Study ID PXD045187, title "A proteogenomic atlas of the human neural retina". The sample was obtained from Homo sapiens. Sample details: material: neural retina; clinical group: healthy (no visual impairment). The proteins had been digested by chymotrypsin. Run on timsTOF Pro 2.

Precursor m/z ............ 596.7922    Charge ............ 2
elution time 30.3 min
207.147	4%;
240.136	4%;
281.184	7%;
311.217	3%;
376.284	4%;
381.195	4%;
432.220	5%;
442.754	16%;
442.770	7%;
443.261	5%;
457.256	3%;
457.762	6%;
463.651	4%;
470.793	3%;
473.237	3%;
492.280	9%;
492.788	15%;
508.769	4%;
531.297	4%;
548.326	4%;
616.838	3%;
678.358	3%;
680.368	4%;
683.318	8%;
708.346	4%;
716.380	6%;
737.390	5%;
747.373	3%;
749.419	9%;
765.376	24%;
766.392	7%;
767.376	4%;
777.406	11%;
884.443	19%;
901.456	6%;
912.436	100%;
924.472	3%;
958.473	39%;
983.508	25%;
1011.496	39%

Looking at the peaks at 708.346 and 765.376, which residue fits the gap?
gap=57.030; residue=glycine (G); residue mass=57.021

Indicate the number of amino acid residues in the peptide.
The peptide has 10 residues.

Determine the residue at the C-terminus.
Y = tyrosine.

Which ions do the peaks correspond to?
901.456 y7, 958.473 y8, 708.346 b6, 765.376 b7, 912.436 b8, 1011.496 b9, 884.443 y7-NH3, 983.508 a9, 766.392 b7 M+1

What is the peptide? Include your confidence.
SFGPRYGFVY
Match probability: 99%

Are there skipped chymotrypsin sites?
Yes, 3: after F2, Y6 and F8.

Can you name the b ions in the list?
b6, b7, b8 and b9.

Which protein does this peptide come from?
Phosducin (PDC, P20941), residues 106 to 115.

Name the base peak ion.
Assignment for m/z 912.436: b8, i.e. the first 8 residues (SFGPRYGF), charge 1+.